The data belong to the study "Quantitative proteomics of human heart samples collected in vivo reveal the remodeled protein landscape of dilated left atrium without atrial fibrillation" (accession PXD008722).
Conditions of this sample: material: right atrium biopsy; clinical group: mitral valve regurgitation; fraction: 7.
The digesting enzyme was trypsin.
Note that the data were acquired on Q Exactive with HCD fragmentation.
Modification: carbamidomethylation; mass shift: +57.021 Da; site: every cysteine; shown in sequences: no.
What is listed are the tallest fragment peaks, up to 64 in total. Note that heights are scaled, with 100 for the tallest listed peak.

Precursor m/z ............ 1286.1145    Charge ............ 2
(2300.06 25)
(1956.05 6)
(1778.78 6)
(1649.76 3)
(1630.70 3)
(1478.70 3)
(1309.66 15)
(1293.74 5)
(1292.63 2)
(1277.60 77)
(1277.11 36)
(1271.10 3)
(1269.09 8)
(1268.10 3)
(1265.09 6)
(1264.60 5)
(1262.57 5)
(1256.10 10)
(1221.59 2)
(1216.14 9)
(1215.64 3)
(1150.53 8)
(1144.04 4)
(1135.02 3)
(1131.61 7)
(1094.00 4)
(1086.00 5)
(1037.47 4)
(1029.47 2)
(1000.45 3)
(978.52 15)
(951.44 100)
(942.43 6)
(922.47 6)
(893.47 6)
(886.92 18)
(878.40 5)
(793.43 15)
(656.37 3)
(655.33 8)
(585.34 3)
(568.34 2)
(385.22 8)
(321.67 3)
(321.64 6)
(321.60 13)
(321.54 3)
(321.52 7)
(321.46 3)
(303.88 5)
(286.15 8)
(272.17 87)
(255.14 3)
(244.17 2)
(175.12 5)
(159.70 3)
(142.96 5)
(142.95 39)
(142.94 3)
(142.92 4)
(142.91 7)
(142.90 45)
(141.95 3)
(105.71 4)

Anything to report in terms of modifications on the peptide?
Nope.

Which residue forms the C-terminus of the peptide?
That is arginine (R).

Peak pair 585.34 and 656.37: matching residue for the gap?
Observed difference: 71.03. Matching residue: alanine (A). Residue mass: 71.04.

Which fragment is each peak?
175.12  y1 +R
272.17  y2 +P
585.34  y5 +ALE
656.37  y6 +A
793.43  y7 +H
922.47  y8 +E
1309.66  y12
655.33  y12^2
886.92  y16^2
951.44  y17^2 +E
1037.47  y19^2 +GD
1094.00  y20^2 +I
286.15  b2 +WV
385.22  b3 +V
1262.57  b11
1649.76  b15
1778.78  b16 +E
1029.47  b19^2 +HAA
2300.06  b21 +LE
1150.53  b21^2
255.14  y2-NH3
1292.63  y12-NH3
1478.70  y14-NH3
878.40  y16-NH3^2
942.43  y17-H2O^2
1000.45  y18-NH3^2
1135.02  y21-NH3^2
1277.11  p-H2O^2
1277.60  p-NH3^2

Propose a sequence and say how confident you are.
WVVIGDENYGEGSSREHAALEPR 99%